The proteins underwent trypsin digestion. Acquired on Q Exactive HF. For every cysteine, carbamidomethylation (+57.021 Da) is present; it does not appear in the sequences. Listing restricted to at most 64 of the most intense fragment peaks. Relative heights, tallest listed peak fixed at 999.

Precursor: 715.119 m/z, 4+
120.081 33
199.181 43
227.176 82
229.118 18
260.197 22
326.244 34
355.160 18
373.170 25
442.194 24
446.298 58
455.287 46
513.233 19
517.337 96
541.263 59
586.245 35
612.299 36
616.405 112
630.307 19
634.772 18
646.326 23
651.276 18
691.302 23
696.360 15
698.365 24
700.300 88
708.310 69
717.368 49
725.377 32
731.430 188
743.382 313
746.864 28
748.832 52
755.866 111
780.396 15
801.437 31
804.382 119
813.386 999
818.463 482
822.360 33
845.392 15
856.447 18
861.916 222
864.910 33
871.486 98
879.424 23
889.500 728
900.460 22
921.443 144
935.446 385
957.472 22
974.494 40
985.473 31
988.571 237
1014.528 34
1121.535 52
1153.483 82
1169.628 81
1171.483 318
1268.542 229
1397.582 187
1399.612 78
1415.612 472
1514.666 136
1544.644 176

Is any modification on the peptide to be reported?
No modification to report.

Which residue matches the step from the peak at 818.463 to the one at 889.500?
Taking the difference yields 71.037, in agreement with alanine (A), residue mass 71.037.

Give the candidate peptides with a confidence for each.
{"LLVEPEKRDDAEDDPFVASDVASVLK": 0.99}

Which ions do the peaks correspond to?
120.081: F immonium, 199.181: a2, 227.176: b2, 229.118: internal-VE, 260.197: y2, 326.244: b3, 373.170: internal-VASD, 446.298: y4, 455.287: b4, 517.337: y5, 616.405: y6, 698.365: b12++, 731.430: y7, 746.864: b13-H2O++, 801.437: y8-NH3, 804.382: b14-H2O++, 813.386: b14++, 818.463: y8, 861.916: b15++, 871.486: y9-H2O, 889.500: y9, 935.446: b16++, 988.571: y10, 1121.535: b20++

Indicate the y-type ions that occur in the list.
y2, y4, y5, y6, y7, y8, y9 and y10.

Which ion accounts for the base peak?
What appears at m/z 813.386 is b14++, namely the first 14 residues (LLVEPEKRDDAEDD), charge 2+.